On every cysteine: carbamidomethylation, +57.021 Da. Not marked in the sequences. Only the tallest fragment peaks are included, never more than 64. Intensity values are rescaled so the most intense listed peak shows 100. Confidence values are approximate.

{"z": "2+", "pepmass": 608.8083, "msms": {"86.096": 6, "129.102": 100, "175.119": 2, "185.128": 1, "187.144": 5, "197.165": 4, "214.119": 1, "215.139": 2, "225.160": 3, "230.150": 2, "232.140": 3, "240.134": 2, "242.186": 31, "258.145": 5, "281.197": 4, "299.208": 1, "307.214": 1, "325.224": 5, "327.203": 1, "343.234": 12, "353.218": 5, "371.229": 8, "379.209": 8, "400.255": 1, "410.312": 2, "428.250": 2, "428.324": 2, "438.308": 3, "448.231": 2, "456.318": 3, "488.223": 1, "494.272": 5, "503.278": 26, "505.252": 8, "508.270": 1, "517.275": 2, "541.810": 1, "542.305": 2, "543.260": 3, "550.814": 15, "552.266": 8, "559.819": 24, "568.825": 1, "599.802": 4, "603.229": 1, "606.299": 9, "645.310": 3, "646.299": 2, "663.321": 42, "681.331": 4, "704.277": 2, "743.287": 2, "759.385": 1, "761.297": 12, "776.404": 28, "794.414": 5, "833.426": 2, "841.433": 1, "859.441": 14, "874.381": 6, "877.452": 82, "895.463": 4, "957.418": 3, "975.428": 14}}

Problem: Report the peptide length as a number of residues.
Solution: 11 amino acid residues.

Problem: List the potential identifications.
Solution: IKTLGTGS(ph)FGR 99%

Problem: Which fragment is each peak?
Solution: [(86.096, "L/I immonium"), (175.119, "y1"), (187.144, "int. TL-CO"), (215.139, "int. TL"), (225.160, "b2-NH3"), (230.150, "int. KT"), (232.140, "y2"), (242.186, "b2"), (325.224, "b3-H2O"), (327.203, "b7-H2O++"), (343.234, "b3"), (379.209, "y3"), (400.255, "int. KTLG"), (428.324, "a4"), (438.308, "b4-H2O"), (448.231, "y4-H3PO4"), (456.318, "b4"), (488.223, "y9++"), (503.278, "y10-H3PO4++"), (505.252, "y5-H3PO4"), (543.260, "y10-H2O++"), (552.266, "y10++"), (559.819, "parent-H3PO4++"), (599.802, "parent-H2O++"), (603.229, "y5"), (606.299, "y6-H3PO4"), (663.321, "y7-H3PO4"), (704.277, "y6"), (743.287, "y7-H2O"), (761.297, "y7"), (776.404, "y8-H3PO4"), (874.381, "y8"), (877.452, "y9-H3PO4"), (957.418, "y9-H2O"), (975.428, "y9")]

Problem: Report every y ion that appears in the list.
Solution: y1, y2, y3, y5, y6, y7, y8, y9 and y10.

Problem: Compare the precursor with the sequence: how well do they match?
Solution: The computed m/z is 608.8079; the error is therefore +0.6 ppm.

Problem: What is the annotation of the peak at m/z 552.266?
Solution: The ion y10++ accounts for m/z 552.266: the last 10 residues (KTLGTGSFGR), charge 2+.